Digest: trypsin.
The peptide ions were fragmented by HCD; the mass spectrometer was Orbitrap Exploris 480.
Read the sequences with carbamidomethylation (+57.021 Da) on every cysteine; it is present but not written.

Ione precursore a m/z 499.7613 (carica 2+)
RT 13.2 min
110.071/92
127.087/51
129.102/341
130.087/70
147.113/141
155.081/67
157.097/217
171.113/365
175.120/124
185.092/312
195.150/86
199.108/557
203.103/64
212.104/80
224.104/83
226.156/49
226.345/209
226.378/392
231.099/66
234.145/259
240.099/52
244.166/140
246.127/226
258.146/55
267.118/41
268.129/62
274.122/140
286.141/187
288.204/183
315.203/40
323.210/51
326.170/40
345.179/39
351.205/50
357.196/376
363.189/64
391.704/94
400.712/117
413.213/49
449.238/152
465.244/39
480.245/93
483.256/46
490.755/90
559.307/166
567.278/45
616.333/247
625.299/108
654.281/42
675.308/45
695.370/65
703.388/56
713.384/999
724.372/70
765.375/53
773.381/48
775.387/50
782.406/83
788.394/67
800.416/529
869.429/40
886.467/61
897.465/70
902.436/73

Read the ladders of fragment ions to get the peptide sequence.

A neutral mass of 997.508 Da follows from the precursor at m/z 499.7613 with charge 2+.

y ladder as read from the C-terminus, with water plus a proton (19.018) as the base:
y1 147.113: +128.095 = K
y2 234.145: +87.032 = S
y3 363.189: +129.044 = E
y5 559.307: +196.118 = perhaps P + V (order unknown)
y6 616.333: +57.026 = G
y7 713.384: +97.051 = P
y8 800.416: +87.032 = S
y9 897.465: +97.049 = P
Going from the last y ion to the whole peptide (MH+): 101.05 = T

Stepping through the b ions from the N-terminus, beginning from a proton (1.007):
b2 199.108: +198.101 = perhaps P + T (order unknown)
b3 286.141: +87.033 = S
b? 765.375: +479.234 = unidentified residues
Delta mass, final b ion to full peptide (MH+ minus water): 215.13 = perhaps K + S (order unknown)

Result: TPSPG[196.118 Da]ESK, incomplete where a mass is shown.

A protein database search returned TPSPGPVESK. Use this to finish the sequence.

PV accounts for the 196.118 gap (calc. 196.121).
Calculated mass 997.508 Da; observed 997.508 Da.

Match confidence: high
Ion assignments:
147.113: y1
234.145: y2
363.189: y3
559.307: y5
616.333: y6
713.384: y7
357.196: y7^2+
800.416: y8
400.712: y8^2+
897.465: y9
449.238: y9^2+
199.108: b2
286.141: b3
765.375: b8
129.102: y1-H2O
130.087: y1-NH3
345.179: y3-H2O
695.370: y7-H2O
782.406: y8-H2O
391.704: y8-H2O^2+
268.129: b3-H2O
171.113: a2
258.146: a3
490.755: parent-H2O^2+
127.087: internal-PG-CO
155.081: internal-PG
157.097: internal-PS-CO
185.092: internal-PS
326.170: internal-PVE
351.205: internal-PGPV
480.245: internal-PGPVE
567.278: internal-PGPVES